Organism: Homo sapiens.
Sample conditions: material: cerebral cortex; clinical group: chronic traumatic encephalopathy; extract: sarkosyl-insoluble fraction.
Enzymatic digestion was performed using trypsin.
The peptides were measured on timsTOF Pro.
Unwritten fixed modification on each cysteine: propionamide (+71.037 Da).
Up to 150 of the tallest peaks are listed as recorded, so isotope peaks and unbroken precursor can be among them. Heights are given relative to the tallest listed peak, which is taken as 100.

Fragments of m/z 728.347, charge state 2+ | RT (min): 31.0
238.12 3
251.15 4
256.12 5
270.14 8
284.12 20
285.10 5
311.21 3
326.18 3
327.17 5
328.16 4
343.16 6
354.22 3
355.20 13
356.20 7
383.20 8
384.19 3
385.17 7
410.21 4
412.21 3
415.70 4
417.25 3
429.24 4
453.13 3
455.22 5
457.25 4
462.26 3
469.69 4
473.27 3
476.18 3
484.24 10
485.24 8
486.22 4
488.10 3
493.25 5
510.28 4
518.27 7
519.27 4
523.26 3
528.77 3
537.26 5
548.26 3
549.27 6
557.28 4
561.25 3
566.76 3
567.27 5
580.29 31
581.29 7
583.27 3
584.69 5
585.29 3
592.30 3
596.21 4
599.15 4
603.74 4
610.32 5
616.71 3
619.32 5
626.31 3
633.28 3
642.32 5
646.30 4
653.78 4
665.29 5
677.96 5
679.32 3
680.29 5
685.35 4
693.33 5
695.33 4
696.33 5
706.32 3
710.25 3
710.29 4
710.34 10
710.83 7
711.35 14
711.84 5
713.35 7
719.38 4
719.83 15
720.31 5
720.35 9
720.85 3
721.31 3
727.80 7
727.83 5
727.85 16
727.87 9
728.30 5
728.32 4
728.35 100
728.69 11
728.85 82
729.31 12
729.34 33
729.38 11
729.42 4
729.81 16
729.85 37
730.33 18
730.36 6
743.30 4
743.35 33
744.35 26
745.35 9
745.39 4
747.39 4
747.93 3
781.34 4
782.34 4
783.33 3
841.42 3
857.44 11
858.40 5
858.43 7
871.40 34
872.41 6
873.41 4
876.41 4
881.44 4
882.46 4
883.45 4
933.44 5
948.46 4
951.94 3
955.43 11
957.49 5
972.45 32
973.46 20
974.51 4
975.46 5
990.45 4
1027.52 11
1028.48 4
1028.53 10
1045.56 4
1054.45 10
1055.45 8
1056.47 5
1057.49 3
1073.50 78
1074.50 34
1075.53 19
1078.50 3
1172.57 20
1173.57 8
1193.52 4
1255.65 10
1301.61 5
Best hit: GPEVTTQYGGQYR 99%
Formula: C63H94N18O22
Explained intensity: 52%
Backbone bonds with an ion: 9 of 12
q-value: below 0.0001
Precursor neutral mass: 1454.679 Da
Cleavage: one end was not made by the enzyme
Order taken from the database: G1-P2, Q11-R13
Assigned peaks: 523.26: y4, 580.29: y5, 743.35: y6, 871.40: y7, 972.45: y8, 1073.50: y9, 537.26: y9^2, 1172.57: y10, 1301.61: y11, 284.12: b3, 383.20: b4, 484.24: b5, 585.29: b6, 713.35: b7, 876.41: b8, 933.44: b9, 990.45: b10, 955.43: y8-17, 1056.47: y9-17, 567.27: b6-18, 695.33: b7-18, 696.33: b7-17, 858.40: b8-18, 256.12: a3, 355.20: a4, 719.83: precursor-17^2, 728.35: precursor^2, 581.29: y5 M+1, 728.85: precursor^2 M+1, 729.34: precursor^2 M+2, 744.35: y6 M+1, 745.35: y6 M+2, 872.41: y7 M+1, 873.41: y7 M+2, 973.46: y8 M+1, 1074.50: y9 M+1, 1173.57: y10 M+1